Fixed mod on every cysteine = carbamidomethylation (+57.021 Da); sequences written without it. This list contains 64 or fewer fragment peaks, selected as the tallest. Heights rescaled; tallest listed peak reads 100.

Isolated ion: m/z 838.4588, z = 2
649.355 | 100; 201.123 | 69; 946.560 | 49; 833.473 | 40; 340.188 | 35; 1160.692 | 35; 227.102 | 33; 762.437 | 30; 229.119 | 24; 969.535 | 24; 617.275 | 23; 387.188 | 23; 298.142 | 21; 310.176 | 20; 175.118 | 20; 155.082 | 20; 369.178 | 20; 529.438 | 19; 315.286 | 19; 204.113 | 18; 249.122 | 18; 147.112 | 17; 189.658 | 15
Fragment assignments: 147.112 -> y1 | 201.123 -> a2 | 227.102 -> int PE | 229.119 -> b2 | 298.142 -> b3-H2O | 310.176 -> y2 | 340.188 -> int LPE | 369.178 -> b4-H2O | 387.188 -> b4 | 617.275 -> b6 | 649.355 -> y5 | 762.437 -> y6 | 833.473 -> y7 | 946.560 -> y8 | 1160.692 -> y10
Top hit: DISAETLLALPELYK
Certainty: 99%
Modified residues: none
Theoretical neutral mass: 1674.9080 Da
Precursor mass error: -3.0 ppm
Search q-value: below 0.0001
Protein: Phospholipid-transporting ATPase VB (ATP10B, O94823)
Observed mass: 1674.903 Da
Residues the ladder does not order: D1-I2, S3-A4, P11-L13

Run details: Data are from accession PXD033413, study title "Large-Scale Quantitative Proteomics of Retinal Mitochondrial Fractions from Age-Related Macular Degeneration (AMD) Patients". The sample comes from Homo sapiens. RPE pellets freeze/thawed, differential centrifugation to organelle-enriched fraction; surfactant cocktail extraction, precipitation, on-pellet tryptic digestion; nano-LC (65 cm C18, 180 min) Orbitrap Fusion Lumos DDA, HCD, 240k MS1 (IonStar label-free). Conditions of this sample: material: retinal pigment epithelium, organelle-enriched fraction; clinical group: early AMD (Minnesota Grading System stage 2). Digestion: trypsin. Analysis was carried out on Orbitrap Fusion Lumos.